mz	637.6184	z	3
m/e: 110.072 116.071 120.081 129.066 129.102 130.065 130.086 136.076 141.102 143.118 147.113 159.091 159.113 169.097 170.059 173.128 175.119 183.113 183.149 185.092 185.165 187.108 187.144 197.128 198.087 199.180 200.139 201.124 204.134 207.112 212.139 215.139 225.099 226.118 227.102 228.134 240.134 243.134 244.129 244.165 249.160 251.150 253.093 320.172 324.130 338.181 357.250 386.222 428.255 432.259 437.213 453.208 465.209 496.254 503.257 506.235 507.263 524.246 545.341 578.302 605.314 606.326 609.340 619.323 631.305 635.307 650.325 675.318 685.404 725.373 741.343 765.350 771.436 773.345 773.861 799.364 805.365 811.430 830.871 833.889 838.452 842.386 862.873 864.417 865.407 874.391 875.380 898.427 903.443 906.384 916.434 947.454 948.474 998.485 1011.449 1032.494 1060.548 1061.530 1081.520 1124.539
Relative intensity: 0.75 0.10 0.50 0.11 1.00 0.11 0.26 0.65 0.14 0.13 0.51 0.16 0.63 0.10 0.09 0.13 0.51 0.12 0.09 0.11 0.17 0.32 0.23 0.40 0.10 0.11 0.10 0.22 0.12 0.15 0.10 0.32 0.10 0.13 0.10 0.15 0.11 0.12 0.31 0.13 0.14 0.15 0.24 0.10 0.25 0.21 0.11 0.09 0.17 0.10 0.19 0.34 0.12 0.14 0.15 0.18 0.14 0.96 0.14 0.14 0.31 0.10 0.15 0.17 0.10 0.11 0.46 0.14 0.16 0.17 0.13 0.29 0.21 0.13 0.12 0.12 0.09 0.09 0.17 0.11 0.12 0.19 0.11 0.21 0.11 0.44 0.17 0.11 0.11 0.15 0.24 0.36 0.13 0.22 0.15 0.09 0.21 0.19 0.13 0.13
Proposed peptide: VSDNM[+15.9949]SHLM[+15.9949]VDFAQER (secure, 99%)
Mods: oxidation on M5 and oxidation on M9 | Mass error: +1.8 ppm | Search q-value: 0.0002 | Measured neutral mass: 1909.833 Da
Identified fragments: 110.072 = imm. H, 159.113 = a2, 175.119 = y1, 120.081 = imm. F, 650.325 = y5, 874.391 = y15-CH4SO++, 947.454 = y8-CH4SO, 187.108 = b2, 765.350 = y6, 864.417 = y7, 338.181 = internal SHL, 1060.548 = y9-CH4SO, 506.235 = y8++, 830.871 = y14-CH4SO++, 503.257 = y4, 906.384 = y15++, 1011.449 = y8, 1124.539 = y9, 862.873 = y14++, 631.305 = y10++, 320.172 = internal SHL-H2O, 169.097 = b2-H2O, 805.365 = y13++

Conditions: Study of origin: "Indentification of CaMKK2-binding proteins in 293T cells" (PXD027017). organism=Homo sapiens. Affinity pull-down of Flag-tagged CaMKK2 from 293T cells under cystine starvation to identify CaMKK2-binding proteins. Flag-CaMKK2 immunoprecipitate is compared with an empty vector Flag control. Recorded for this sample: strain: HEK293T; material: cells; genotype: overexpression of Flag-CaMKK2; treatment: pull-down with bait Flag-CaMKK2; extract: anti-Flag immunoprecipitate. Protease: trypsin. For these measurements the instrument was Q Exactive and fragmentation was done by HCD.